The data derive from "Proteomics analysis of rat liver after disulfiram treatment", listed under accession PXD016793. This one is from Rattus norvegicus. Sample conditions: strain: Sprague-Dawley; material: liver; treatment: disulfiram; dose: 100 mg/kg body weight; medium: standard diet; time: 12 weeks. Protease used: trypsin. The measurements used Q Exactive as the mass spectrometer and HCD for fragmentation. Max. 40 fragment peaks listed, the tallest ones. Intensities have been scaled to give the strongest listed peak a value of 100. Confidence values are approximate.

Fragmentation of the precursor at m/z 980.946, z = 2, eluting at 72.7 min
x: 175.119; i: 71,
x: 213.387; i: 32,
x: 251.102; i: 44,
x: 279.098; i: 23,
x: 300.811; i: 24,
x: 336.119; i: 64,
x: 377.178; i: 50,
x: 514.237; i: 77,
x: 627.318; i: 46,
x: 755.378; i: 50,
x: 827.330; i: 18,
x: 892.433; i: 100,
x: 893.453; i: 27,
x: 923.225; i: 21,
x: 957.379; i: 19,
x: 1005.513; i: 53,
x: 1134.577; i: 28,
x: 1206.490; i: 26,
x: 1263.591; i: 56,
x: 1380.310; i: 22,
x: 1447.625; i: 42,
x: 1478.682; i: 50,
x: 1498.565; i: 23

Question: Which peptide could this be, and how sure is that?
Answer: DYGFSQEEIHQLHSDR
Probability correct: 0.99

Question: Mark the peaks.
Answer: 175.119 -> y1; 377.178 -> y3; 514.237 -> y4; 627.318 -> y5; 755.378 -> y6; 892.433 -> y7; 1005.513 -> y8; 1134.577 -> y9; 1263.591 -> y10; 1478.682 -> y12; 279.098 -> b2; 336.119 -> b3; 827.330 -> b7; 1206.490 -> b10; 1447.625 -> b12; 251.102 -> a2

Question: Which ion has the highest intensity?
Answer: It is y7 at m/z 892.433: the last 7 residues (HQLHSDR), charge 1+.

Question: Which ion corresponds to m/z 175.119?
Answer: The ion at m/z 175.119 is y1, corresponding to the last residue (R), charge 1+.

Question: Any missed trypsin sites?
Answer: No, none.

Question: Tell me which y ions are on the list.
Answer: y1, y3, y4, y5, y6, y7, y8, y9, y10 and y12.